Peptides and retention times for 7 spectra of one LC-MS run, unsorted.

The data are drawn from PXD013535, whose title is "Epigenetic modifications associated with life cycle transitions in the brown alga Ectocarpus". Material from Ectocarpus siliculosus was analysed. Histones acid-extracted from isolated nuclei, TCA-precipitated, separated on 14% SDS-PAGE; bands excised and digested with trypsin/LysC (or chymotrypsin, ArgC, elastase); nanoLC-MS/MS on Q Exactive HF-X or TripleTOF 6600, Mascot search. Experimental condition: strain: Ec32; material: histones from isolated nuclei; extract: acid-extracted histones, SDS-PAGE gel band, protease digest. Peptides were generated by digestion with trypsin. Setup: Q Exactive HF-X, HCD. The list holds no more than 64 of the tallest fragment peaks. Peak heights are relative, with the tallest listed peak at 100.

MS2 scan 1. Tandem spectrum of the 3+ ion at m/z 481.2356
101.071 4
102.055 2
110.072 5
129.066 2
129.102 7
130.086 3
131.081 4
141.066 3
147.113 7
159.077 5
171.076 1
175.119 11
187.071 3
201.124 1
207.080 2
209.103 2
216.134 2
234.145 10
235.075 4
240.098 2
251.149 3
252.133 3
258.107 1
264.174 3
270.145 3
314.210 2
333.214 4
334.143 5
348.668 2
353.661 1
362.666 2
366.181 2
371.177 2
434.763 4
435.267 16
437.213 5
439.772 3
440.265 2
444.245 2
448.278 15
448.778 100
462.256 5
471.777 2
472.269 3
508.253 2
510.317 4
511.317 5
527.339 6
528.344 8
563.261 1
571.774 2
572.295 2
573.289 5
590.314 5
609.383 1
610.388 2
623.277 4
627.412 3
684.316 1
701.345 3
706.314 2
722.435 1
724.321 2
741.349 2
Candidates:
#1 ADIHADTQQEVSK	99%
Ion assignments:
101.071	immonium Q
102.055	immonium E
110.072	immonium H
129.102	y1-H2O
130.086	y1-NH3
147.113	y1
159.077	a2
187.071	b2
216.134	y2-H2O
234.145	y2
333.214	y3
353.661	b7-H2O 2+
362.666	b7 2+
437.213	b4
444.245	y4-H2O
462.256	y4
508.253	b5
563.261	y10-NH3 2+
571.774	y10 2+
573.289	y5-NH3
590.314	y5
623.277	b6
701.345	y6-NH3
706.314	b7-H2O
724.321	b7
RT (min): 24.0

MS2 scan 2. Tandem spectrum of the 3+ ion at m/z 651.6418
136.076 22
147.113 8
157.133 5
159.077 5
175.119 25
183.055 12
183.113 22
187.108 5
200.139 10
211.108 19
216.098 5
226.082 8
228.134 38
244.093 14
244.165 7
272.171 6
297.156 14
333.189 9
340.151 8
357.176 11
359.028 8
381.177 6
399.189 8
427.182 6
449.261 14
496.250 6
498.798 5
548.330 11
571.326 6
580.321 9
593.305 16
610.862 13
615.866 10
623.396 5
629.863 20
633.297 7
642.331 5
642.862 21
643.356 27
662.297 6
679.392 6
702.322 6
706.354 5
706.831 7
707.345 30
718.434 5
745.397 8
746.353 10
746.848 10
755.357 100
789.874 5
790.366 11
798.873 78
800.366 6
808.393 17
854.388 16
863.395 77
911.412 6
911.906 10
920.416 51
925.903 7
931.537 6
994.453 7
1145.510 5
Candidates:
#1 LNESPFRDGETGGPYSAR	99%
Ion assignments:
136.076	immonium Y
159.077	int TG
175.119	y1
200.139	a2
211.108	b2-NH3
216.098	int TGG
226.082	int NE-H2O
228.134	b2
244.093	int NE
297.156	y5 2+
333.189	y3
340.151	b3-NH3
357.176	b3
427.182	b4-NH3
496.250	y4
593.305	y5
633.297	y12 2+
702.322	int PFRDGE
706.831	y13 2+
707.345	y7
746.353	y14-H2O 2+
746.848	y14-NH3 2+
755.357	y14 2+
789.874	y15-H2O 2+
790.366	y15-NH3 2+
798.873	y15 2+
808.393	y8
854.388	b16 2+
863.395	y16 2+
911.412	y17-H2O 2+
911.906	y17-NH3 2+
920.416	y17 2+
994.453	y10
1145.510	b10
RT (min): 43.1

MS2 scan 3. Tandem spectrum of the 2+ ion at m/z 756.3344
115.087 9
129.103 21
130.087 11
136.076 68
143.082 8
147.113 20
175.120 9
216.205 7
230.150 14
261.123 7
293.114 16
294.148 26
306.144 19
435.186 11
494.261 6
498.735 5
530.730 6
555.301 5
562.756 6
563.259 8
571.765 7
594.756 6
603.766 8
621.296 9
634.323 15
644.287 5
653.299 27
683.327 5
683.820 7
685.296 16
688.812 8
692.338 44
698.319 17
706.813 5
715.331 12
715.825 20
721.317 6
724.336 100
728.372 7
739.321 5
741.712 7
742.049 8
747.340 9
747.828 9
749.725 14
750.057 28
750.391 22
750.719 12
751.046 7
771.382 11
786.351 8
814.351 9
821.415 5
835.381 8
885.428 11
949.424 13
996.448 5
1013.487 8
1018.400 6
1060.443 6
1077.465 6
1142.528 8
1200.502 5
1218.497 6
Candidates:
#1 AAYEQNHGM(+15.99)SLM(+15.99)K	99%
Ion assignments:
115.087	a2
129.103	y1-H2O
130.087	y1-NH3
136.076	immonium Y
143.082	b2
147.113	y1
230.150	y2-CH4SO
294.148	y2
306.144	b3
435.186	b4
494.261	y4
530.730	y9-NH3 2+
571.765	y10-CH4SO 2+
594.756	y10-H2O 2+
603.766	y10 2+
634.323	y6-CH4SO
653.299	y11-CH4SO 2+
685.296	y11 2+
698.319	y6
724.336	parent-CH4SO 2+
747.340	parent-H2O 2+
747.828	parent-NH3 2+
771.382	y7-CH4SO
786.351	a7
814.351	b7
835.381	y7
885.428	y8-CH4SO
949.424	y8
1013.487	y9-CH4SO
1018.400	b9
1060.443	y9-NH3
1077.465	y9
1142.528	y10-CH4SO
1200.502	b11-H2O
1218.497	b11
RT (min): 22.2

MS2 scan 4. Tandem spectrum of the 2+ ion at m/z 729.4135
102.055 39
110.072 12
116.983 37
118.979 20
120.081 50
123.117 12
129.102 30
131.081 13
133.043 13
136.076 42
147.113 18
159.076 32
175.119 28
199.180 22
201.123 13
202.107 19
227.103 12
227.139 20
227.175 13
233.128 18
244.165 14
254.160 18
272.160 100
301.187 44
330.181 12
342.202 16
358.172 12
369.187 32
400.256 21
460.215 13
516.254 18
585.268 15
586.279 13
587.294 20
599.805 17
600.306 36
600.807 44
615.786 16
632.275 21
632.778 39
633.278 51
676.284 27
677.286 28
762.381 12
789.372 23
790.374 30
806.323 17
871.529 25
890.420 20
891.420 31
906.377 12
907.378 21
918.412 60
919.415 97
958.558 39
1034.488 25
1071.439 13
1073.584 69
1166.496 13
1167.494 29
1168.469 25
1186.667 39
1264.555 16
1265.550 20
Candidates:
#1 SAILDSGTSLLVGPK	99%
Ion assignments:
129.102	y1-H2O
131.081	a2
147.113	y1
159.076	b2
227.139	y2-NH3
244.165	y2
272.160	b3
301.187	y3
342.202	int ILD
400.256	y4
871.529	y9
958.558	y10
1073.584	y11
1186.667	y12
RT (min): 69.9

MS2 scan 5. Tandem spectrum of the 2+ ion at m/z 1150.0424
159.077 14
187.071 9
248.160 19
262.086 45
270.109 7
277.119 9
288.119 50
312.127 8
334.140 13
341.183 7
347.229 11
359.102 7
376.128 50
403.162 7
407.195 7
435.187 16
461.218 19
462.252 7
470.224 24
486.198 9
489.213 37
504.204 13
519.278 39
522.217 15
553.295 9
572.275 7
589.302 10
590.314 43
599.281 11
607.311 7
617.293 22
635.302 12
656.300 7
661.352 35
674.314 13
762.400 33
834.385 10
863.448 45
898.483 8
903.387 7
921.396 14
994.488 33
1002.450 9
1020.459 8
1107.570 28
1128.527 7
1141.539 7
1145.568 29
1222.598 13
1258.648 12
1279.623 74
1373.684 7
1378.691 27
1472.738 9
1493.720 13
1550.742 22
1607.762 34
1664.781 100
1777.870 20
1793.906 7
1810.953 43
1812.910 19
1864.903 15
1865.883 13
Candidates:
#1 TGEFSLGGGDVGDLMTTAAGDVTK	99%
Ion assignments:
159.077	b2
187.071	int GE
248.160	y2
270.109	b3-H2O
277.119	int EF
288.119	b3
334.140	int GEF
347.229	y3
407.195	a4
435.187	b4
462.252	y4
504.204	b5-H2O
519.278	y5
522.217	b5
590.314	y6
607.311	a6
617.293	b6-H2O
635.302	b6
661.352	y7
674.314	b7-H2O
762.400	y8
863.448	y9
903.387	b10-H2O
921.396	b10
994.488	y10
1002.450	b11-H2O
1020.459	b11
1107.570	y11
1141.539	parent-NH3 2+
1222.598	y12
1279.623	y13
1378.691	y14
1493.720	y15
1550.742	y16
1607.762	y17
1664.781	y18
1777.870	y19
1864.903	y20
RT (min): 85.7

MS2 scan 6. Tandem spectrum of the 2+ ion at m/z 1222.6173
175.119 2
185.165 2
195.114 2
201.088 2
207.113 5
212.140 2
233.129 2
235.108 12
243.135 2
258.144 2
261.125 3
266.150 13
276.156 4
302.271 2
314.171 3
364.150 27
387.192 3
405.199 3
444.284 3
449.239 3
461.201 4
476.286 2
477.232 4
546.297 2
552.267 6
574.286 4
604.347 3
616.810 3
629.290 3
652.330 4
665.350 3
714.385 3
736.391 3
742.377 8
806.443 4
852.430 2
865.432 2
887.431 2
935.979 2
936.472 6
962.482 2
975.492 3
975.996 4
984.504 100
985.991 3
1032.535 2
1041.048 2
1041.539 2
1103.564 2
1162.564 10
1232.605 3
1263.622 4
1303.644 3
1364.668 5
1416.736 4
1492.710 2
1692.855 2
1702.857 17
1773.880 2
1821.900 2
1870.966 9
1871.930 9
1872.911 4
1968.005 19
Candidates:
#1 YAELPPAPLQTTPEAEALFEEK	99%
Ion assignments:
195.114	int PP
201.088	int AE
207.113	a2
235.108	b2
243.135	int EL
258.144	y2-H2O
266.150	int PPA
276.156	y2
314.171	int AEL
364.150	b3
387.192	y3-H2O
405.199	y3
449.239	a4
476.286	int PPAPL
477.232	b4
546.297	a5
552.267	y4
574.286	b5
604.347	int PPAPLQ
665.350	y5
714.385	a7
736.391	y6
742.377	b7
865.432	y7
935.979	y17 2+
936.472	y8
975.492	y18-H2O 2+
975.996	y18-NH3 2+
984.504	y18 2+
1032.535	y19-NH3 2+
1041.048	y19 2+
1162.564	y10
1263.622	y11
1364.668	y12
1492.710	y13
1702.857	y15
1773.880	y16
1870.966	y17
1968.005	y18
RT (min): 85.0

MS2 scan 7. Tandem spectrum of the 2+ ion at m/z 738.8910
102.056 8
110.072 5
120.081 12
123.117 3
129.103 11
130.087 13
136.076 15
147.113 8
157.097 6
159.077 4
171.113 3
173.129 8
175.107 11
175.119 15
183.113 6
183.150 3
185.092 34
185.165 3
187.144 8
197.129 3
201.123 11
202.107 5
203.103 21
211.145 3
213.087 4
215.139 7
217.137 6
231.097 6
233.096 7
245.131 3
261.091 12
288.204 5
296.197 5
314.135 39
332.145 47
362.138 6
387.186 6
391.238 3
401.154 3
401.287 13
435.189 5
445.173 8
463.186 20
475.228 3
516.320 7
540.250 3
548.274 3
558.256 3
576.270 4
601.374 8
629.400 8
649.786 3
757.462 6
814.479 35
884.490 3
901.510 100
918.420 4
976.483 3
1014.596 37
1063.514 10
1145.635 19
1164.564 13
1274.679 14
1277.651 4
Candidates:
#1 TTEMISGQLDLLR	99%
Ion assignments:
102.056	immonium E
173.129	int IS-CO
175.107	a2
175.119	y1
183.113	int IS-H2O
185.092	b2-H2O
201.123	int IS
203.103	b2
213.087	int TE-H2O
217.137	int MI-CO
231.097	int TE
233.096	int EM-CO
245.131	int MI
261.091	int EM
288.204	y2
314.135	b3-H2O
332.145	b3
362.138	int TEM
401.287	y3
435.189	a4
445.173	b4-H2O
463.186	b4
516.320	y4
548.274	a5
558.256	b5-H2O
576.270	b5
629.400	y5
757.462	y6
814.479	y7
884.490	y8-NH3
901.510	y8
1014.596	y9
1145.635	y10
1274.679	y11
RT (min): 71.8